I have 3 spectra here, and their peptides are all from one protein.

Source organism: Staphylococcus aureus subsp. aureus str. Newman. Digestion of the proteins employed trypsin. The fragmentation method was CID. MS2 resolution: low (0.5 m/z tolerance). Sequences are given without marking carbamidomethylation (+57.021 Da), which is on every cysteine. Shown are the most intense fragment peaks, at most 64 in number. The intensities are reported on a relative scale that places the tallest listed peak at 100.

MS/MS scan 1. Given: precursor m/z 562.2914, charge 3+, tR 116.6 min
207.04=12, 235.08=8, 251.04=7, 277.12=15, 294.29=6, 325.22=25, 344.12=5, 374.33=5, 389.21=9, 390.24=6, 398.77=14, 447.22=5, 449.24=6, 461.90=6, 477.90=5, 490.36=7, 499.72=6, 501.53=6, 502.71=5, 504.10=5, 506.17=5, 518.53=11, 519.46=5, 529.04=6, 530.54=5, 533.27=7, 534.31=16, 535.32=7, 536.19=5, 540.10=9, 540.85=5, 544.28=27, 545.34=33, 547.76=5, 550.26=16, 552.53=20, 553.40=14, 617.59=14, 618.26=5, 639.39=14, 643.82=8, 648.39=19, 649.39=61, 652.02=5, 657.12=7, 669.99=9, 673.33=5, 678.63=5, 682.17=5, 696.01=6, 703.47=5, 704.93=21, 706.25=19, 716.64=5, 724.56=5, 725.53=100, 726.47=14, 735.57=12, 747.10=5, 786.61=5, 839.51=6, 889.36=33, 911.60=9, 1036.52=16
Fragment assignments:
y(3) +TIR: 389.21
y(4) +Y: 552.53
y(5) +P: 649.39
y(5)²⁺: 325.22
y(6)²⁺ +F: 398.77
y(7) +D: 911.60
y(11)²⁺: 648.39
y(12)²⁺ +I: 704.93
b(2) +YI: 277.12
b(6): 703.47
b(8) +AD: 889.36
b(9) +F: 1036.52
y(4)-H2O: 534.31
y(11)-H2O²⁺: 639.39
ID: YIIPDTADFPYTIR (very strong, 99%)

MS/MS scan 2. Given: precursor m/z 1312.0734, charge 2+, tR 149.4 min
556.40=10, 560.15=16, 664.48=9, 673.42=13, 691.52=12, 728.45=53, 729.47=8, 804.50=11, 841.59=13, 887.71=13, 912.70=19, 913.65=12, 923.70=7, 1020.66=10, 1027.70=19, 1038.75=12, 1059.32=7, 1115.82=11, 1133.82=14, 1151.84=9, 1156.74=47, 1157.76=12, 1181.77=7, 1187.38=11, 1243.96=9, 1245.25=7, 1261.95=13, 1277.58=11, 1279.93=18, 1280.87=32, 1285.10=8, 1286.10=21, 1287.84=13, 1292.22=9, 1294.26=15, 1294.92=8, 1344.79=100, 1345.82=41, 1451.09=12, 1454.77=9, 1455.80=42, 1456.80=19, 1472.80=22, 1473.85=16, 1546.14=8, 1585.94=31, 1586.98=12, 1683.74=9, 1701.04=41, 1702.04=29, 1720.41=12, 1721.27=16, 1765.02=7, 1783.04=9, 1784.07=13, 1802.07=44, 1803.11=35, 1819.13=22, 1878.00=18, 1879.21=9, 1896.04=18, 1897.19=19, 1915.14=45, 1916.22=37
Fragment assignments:
y(4): 556.40
y(6) +GD: 728.45
y(7) +L: 841.59
y(8) +A: 912.70
y(9) +D: 1027.70
y(10) +E: 1156.74
y(11) +M: 1287.84
y(12) +G: 1344.79
y(13) +Q: 1472.80
y(14) +I: 1585.94
y(15) +D: 1701.04
y(16) +T: 1802.07
y(17) +L: 1915.14
b(8): 923.70
b(9) +D: 1038.75
b(10) +I: 1151.84
b(11) +Q: 1279.93
b(16): 1783.04
b(17) +L: 1896.04
y(13)-H2O: 1454.77
y(13)-NH3: 1455.80
y(16)-H2O: 1784.07
b(6)-H2O: 691.52
b(7)-H2O: 804.50
b(9)-H2O: 1020.66
b(10)-H2O: 1133.82
b(11)-H2O: 1261.95
b(16)-H2O: 1765.02
b(17)-H2O: 1878.00
y(6) iso1: 729.47
y(8) iso1: 913.65
y(10) iso1: 1157.76
y(12) iso1: 1345.82
y(13)-NH3 iso1: 1456.80
y(13) iso1: 1473.85
y(14) iso1: 1586.98
y(15) iso1: 1702.04
y(16) iso1: 1803.11
b(17) iso1: 1897.19
y(17) iso1: 1916.22
ID: EDSYTILTDIQGMEDALGDM(ox)DFK (very strong, 99%)

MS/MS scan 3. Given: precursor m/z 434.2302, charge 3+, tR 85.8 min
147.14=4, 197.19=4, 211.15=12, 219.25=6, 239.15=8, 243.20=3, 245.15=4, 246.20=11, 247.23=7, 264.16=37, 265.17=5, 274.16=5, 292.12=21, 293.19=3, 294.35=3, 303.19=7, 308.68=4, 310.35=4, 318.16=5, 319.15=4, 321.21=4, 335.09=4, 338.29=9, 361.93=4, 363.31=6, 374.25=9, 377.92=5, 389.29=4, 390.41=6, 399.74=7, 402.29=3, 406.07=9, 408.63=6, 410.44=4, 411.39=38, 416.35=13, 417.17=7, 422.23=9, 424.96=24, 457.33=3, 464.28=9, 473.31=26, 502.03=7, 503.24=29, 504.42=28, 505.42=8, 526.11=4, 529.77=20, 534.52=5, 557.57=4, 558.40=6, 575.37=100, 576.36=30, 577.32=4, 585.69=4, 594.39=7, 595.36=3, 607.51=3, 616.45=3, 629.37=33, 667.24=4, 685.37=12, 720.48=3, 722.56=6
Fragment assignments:
y(2) +AR: 246.20
y(3) +Q: 374.25
y(4) +E: 503.24
y(5) +L: 616.45
y(8)²⁺ +EEA: 473.31
y(9)²⁺ +I: 529.77
b(2) +EI: 243.20
b(6): 685.37
b(3)-H2O: 338.29
b(8)²⁺ or y(8)-H2O²⁺: 464.28
ID: EIIEEALEQAR (very strong, 99%)

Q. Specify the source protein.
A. Polyribonucleotide nucleotidyltransferase (pnp, A6QGH3).

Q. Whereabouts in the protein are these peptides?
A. YIIPDTADFPYTIR (417-430), EDSYTILTDIQGMEDALGDMDFK (476-498), EIIEEALEQAR (521-531).

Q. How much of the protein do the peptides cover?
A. The peptides include 48 of the 698 residues of the protein (7%).